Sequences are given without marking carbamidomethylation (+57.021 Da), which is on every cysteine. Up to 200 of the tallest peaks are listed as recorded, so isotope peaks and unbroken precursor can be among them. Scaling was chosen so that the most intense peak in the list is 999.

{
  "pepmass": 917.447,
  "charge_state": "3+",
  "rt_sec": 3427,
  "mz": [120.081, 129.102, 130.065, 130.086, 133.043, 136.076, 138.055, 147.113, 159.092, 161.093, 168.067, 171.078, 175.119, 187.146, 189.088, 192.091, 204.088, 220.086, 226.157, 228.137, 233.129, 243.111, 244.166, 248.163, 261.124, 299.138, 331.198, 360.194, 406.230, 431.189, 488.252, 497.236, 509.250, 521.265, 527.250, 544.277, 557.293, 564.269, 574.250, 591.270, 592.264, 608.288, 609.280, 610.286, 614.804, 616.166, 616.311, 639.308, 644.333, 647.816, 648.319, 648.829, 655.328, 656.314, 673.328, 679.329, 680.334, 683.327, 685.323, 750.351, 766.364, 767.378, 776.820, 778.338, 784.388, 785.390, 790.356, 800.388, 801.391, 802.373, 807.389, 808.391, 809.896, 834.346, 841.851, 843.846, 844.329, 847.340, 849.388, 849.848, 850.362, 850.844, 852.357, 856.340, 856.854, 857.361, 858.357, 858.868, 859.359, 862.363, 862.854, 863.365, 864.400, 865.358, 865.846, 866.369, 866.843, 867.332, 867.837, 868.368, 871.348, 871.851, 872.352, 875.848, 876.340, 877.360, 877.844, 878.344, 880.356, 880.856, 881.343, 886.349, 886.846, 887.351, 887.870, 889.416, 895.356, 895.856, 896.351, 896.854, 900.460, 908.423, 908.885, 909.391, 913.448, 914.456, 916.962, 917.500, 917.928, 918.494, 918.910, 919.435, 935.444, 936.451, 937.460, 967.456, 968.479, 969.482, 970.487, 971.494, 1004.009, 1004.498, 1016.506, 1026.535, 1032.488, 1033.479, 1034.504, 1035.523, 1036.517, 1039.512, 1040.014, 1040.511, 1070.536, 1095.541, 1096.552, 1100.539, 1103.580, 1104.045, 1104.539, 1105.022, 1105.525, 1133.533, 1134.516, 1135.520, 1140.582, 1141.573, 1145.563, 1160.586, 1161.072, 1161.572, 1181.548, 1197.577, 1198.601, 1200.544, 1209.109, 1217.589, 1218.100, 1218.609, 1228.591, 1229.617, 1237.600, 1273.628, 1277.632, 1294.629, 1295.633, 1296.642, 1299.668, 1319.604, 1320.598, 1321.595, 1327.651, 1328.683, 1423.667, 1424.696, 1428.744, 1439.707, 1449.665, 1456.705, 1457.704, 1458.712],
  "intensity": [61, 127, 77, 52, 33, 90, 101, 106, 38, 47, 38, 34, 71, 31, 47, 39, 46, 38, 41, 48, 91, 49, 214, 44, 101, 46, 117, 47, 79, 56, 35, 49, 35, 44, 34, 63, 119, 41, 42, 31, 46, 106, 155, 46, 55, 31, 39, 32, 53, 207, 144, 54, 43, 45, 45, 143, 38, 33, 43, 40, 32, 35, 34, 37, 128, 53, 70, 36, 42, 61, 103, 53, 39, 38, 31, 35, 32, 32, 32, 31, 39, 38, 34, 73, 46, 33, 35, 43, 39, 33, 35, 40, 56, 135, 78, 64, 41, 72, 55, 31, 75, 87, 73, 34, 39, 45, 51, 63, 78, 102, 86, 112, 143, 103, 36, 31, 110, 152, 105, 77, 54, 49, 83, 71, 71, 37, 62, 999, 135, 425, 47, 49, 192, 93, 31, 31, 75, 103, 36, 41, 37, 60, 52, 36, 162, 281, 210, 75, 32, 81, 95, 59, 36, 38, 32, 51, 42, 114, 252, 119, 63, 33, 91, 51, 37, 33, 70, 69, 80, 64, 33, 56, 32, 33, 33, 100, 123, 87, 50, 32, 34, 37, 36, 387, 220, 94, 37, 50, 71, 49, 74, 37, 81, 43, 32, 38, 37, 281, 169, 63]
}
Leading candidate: TSQNLEAAREQVEPYVQQASDSATK
Estimated confidence: very high, 99%
Modified residues: none
Calculated monoisotopic mass: 2749.3155 Da
Stretches of unproven order: T1-S2, S22-A23
Peak assignments: 129.102 = y1-H2O+, 130.086 = y1-NH3+, 136.076 = immonium Y, 147.113 = y1+, 161.093 = a2+, 171.078 = b2-H2O+, 189.088 = b2+, 248.163 = y2+, 299.138 = b3-H2O+, 360.194 = PYV internal, 406.230 = y4+, 431.189 = b4+, 488.252 = PYVQ internal, 509.250 = y10-NH3++, 521.265 = y5+, 527.250 = b5-NH3+, 544.277 = b5+, 591.270 = y6-NH3+, 608.288 = y6+, 614.804 = b11++, 616.311 = PYVQQ internal, 639.308 = y12-NH3++, 647.816 = y12++, 648.319 = y12++ 13C, 655.328 = b12-H2O++, 673.328 = b6+, 679.329 = y7+, 680.334 = y7+ 13C, 790.356 = y8-NH3+, 807.389 = y8+, 808.391 = y8+ 13C, 935.444 = y9+, 936.451 = y9+ 13C, 937.460 = y9+ 13C2, 968.479 = y17++, 971.494 = b9+, 1004.009 = y18++, 1016.506 = y10-H2O+, 1034.504 = y10+, 1039.512 = y19++, 1040.014 = y19++ 13C, 1040.511 = y19++ 13C2, 1095.541 = y20-NH3++, 1100.539 = b10+, 1104.045 = y20++, 1104.539 = y20++ 13C, 1160.586 = y21++, 1197.577 = y11+, 1209.109 = y22-NH3++, 1217.589 = y22++, 1218.100 = y22++ 13C, 1218.609 = y22++ 13C2, 1228.591 = b11+, 1294.629 = y12+, 1295.633 = y12+ 13C, 1296.642 = y12+ 13C2, 1299.668 = a12+, 1327.651 = b12+, 1423.667 = y13+, 1439.707 = b13-NH3+, 1456.705 = b13+, 1457.704 = b13+ 13C, 1458.712 = b13+ 13C2

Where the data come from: The sample is from Dicentrarchus labrax. Sample conditions: material: blood serum. Peptides were generated by digestion with trypsin. Acquisition was done on Orbitrap Exploris 480.